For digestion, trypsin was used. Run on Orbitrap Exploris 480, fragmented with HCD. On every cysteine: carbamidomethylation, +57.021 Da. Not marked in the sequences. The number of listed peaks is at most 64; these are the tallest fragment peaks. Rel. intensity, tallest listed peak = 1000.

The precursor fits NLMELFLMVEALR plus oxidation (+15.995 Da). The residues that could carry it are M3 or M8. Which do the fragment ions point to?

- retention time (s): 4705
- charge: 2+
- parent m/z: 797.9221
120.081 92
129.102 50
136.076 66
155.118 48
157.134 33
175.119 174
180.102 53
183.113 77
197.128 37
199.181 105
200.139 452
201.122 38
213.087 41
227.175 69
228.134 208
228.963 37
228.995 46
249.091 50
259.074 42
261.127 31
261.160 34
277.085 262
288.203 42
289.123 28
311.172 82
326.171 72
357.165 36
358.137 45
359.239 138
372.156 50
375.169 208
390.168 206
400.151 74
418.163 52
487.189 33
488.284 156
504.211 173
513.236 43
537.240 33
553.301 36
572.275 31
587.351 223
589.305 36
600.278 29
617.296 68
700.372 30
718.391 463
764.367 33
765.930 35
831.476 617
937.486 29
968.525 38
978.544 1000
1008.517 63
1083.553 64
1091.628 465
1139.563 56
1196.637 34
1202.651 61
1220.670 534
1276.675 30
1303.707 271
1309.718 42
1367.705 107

The modification sits at M3, so the peptide is NLM[Oxidation]ELFLMVEALR. Evidence: y7 at 831.476, y8 at 978.544 and y10 at 1220.670. Fits M3. Does not fit M8.

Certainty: 99%
Matched peaks:
120.081 → imm. F
175.119 → y1
200.139 → a2
228.134 → b2
249.091 → int M[Oxidation]E-CO
259.074 → int M[Oxidation]E-H2O
261.127 → int LM[Oxidation]
261.160 → int LF
277.085 → int M[Oxidation]E
288.203 → y2
311.172 → b3-CH4SO
359.239 → y3
372.156 → int LM[Oxidation]E-H2O
375.169 → b3
390.168 → int LM[Oxidation]E
487.189 → b4-NH3
488.284 → y4
504.211 → b4
537.240 → int M[Oxidation]ELF
553.301 → b5-CH4SO
587.351 → y5
589.305 → a5
617.296 → b5
718.391 → y6
764.367 → b6
831.476 → y7
978.544 → y8
1091.628 → y9
1202.651 → y10-H2O
1220.670 → y10
1303.707 → y11-CH4SO
1367.705 → y11
Probably co-isolated: IIAIDENVNVLIDATSGVQHLR, 3+, precursor 797.44. Ions: b2 227.175, y9 968.525, y10 1083.553, y11 1196.637, y12 1309.718